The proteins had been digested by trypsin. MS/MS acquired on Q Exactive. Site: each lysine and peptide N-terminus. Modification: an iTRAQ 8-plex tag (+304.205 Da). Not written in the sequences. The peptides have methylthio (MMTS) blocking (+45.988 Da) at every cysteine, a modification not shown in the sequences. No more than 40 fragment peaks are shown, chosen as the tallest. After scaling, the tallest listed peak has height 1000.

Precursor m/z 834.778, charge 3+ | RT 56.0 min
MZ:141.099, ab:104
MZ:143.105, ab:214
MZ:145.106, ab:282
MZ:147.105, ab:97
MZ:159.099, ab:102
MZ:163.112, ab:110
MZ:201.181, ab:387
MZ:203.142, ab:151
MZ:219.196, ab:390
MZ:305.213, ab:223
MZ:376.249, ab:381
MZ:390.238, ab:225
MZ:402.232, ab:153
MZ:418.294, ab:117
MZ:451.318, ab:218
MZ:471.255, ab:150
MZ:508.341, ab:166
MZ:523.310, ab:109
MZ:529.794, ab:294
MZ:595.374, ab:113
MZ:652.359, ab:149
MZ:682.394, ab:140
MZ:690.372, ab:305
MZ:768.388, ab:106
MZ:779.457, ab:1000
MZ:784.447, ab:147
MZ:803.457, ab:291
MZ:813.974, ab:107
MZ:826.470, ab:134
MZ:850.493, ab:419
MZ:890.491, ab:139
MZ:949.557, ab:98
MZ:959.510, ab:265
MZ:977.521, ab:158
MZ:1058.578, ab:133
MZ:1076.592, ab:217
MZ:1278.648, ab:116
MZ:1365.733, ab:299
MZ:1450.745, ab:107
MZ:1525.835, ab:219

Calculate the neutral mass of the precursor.
Taking the proton mass 1.00728 off the m/z and then multiplying by 3 gives 2501.312 Da.

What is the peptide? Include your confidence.
  ANAEISSVSDSTSVAPSSGK	99%

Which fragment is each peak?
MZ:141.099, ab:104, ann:?
MZ:143.105, ab:214, ann:?
MZ:145.106, ab:282, ann:?
MZ:147.105, ab:97, ann:?
MZ:159.099, ab:102, ann:?
MZ:163.112, ab:110, ann:?
MZ:201.181, ab:387, ann:?
MZ:203.142, ab:151, ann:?
MZ:219.196, ab:390, ann:?
MZ:305.213, ab:223, ann:intact tag
MZ:376.249, ab:381, ann:b1
MZ:390.238, ab:225, ann:?
MZ:402.232, ab:153, ann:?
MZ:418.294, ab:117, ann:?
MZ:451.318, ab:218, ann:y1
MZ:471.255, ab:150, ann:?
MZ:508.341, ab:166, ann:y2
MZ:523.310, ab:109, ann:?
MZ:529.794, ab:294, ann:?
MZ:595.374, ab:113, ann:y3
MZ:652.359, ab:149, ann:?
MZ:682.394, ab:140, ann:?
MZ:690.372, ab:305, ann:b4
MZ:768.388, ab:106, ann:?
MZ:779.457, ab:1000, ann:y5
MZ:784.447, ab:147, ann:?
MZ:803.457, ab:291, ann:b5
MZ:813.974, ab:107, ann:?
MZ:826.470, ab:134, ann:?
MZ:850.493, ab:419, ann:y6
MZ:890.491, ab:139, ann:b6
MZ:949.557, ab:98, ann:y7
MZ:959.510, ab:265, ann:b7-H2O
MZ:977.521, ab:158, ann:b7
MZ:1058.578, ab:133, ann:b8-H2O
MZ:1076.592, ab:217, ann:b8
MZ:1278.648, ab:116, ann:b10
MZ:1365.733, ab:299, ann:?
MZ:1450.745, ab:107, ann:?
MZ:1525.835, ab:219, ann:?

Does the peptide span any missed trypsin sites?
None were missed.

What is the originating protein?
26S proteasome non-ATPase regulatory subunit 1 homolog (Lalb_Chr16g0387381, A0A6A4PBP6, Lupinus albus), residues 866 to 885.